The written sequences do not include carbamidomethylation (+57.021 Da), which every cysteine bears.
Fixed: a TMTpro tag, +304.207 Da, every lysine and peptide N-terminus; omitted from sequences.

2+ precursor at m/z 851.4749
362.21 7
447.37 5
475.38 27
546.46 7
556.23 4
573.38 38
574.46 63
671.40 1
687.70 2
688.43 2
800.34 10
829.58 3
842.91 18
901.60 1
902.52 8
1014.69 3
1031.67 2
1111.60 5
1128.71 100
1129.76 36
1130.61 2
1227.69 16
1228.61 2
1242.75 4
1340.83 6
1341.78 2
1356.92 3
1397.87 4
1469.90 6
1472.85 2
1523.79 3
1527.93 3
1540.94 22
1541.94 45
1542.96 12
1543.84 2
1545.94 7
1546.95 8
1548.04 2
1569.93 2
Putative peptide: GLVPETIEVNGNR
Match probability: 99%
PTMs: only the fixed ones; Chemical formula: C67[13C]7H125N19[15N]2O24; Calculated mass: 1700.9382 Da; Matched intensity: 63%; Backbone bonds with an ion: 10 of 12; Observed mass: 1700.935 Da; Stretches of unproven order: E8-V9, G11-N12
Peaks accounted for:
362.21  b1
447.37  a2
475.38  b2
546.46  a3
574.46  b3
688.43  y6
800.34  b5
901.60  b6
902.52  y8
1014.69  b7
1031.67  y9
1111.60  y10-NH3
1128.71  y10
1129.76  y10 M+1
1227.69  y11
1228.61  y11 M+1
1242.75  b9
1340.83  y12
1341.78  y12 M+1
1356.92  b10
1527.93  b12

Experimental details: Taxonomy: Streptomyces venezuelae. Experimental condition: strain: NRRL B-65442; material: mycelium from agar colonies; time: 5 days; mixed channels: wild type and mtrA deletion, each on MYM agar and R2YE agar; genome: NZ_CP018074.1. The protease here was trypsin. These are CID spectra acquired on Orbitrap Eclipse. Fragment tolerance: 0.5 m/z.